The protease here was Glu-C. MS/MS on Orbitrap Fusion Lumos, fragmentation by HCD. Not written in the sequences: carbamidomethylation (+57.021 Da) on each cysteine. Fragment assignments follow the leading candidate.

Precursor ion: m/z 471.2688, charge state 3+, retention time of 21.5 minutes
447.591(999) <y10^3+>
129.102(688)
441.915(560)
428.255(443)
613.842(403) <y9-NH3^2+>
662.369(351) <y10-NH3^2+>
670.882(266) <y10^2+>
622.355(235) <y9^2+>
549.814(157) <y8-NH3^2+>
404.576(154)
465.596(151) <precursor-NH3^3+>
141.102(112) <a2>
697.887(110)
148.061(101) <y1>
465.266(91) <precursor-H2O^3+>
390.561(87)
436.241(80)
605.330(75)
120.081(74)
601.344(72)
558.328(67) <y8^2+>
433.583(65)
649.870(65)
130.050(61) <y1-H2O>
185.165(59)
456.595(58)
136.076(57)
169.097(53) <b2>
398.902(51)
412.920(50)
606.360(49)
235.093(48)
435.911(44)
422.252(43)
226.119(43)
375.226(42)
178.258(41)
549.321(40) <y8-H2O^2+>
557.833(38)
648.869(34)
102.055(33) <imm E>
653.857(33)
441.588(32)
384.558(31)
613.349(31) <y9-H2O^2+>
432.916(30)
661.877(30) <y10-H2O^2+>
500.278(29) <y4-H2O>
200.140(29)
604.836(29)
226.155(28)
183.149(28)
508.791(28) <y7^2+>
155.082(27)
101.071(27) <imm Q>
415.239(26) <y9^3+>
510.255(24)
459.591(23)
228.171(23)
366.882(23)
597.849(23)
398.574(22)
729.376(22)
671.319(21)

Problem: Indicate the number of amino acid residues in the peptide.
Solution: 11 residues in total.

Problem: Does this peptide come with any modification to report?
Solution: No modifications to list.

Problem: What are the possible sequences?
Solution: APQVWRRRTLE
Certainty: almost certain
Next best: none in contention